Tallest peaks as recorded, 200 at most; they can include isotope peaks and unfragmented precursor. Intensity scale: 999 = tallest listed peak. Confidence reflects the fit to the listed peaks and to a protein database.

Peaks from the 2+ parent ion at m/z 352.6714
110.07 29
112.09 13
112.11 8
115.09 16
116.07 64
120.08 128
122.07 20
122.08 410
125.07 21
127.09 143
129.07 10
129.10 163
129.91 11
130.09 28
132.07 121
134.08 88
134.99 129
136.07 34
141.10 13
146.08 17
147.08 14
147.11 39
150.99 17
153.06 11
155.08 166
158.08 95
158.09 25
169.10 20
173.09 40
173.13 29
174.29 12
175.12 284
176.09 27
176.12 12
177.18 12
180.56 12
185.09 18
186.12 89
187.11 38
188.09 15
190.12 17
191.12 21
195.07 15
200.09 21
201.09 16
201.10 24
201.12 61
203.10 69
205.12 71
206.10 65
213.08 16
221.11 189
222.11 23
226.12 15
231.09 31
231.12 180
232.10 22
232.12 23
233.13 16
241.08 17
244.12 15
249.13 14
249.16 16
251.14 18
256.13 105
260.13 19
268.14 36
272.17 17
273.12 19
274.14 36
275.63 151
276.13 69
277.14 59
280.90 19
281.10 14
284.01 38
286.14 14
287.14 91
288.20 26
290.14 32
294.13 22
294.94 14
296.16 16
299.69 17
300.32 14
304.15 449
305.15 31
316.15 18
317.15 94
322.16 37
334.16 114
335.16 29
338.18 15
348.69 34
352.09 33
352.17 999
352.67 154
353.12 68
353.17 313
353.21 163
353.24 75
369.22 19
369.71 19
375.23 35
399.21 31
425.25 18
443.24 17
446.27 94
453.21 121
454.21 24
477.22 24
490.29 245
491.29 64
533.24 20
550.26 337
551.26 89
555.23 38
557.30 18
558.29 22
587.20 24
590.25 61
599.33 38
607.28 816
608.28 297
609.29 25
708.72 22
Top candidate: PGPYDR
Confidence: high, 95%
Not ruled out: nothing close
PTMs: none; Chemical formula: C31H45N9O10; Theoretical neutral mass: 703.3289 Da; Matched intensity: 34%; Neutral mass: 703.328 Da; Residues whose order the peaks leave open: none
Ion assignments:
m/z 175.12: y1
m/z 290.14: y2
m/z 453.21: y3
m/z 550.26: y4
m/z 275.63: y4^2
m/z 607.28: y5
m/z 304.15: y5^2
m/z 155.08: b2
m/z 158.09: y1-NH3
m/z 273.12: y2-NH3
m/z 533.24: y4-NH3
m/z 590.25: y5-NH3
m/z 127.09: a2
m/z 112.09: imm R-NH3
m/z 136.07: imm Y
m/z 176.12: y1+i
m/z 276.13: y4^2+i
m/z 454.21: y3+i
m/z 551.26: y4+i
m/z 608.28: y5+i
m/z 609.29: y5+2i

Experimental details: The sample is from Homo sapiens. enzyme=trypsin. Ion dissociation was performed by HCD.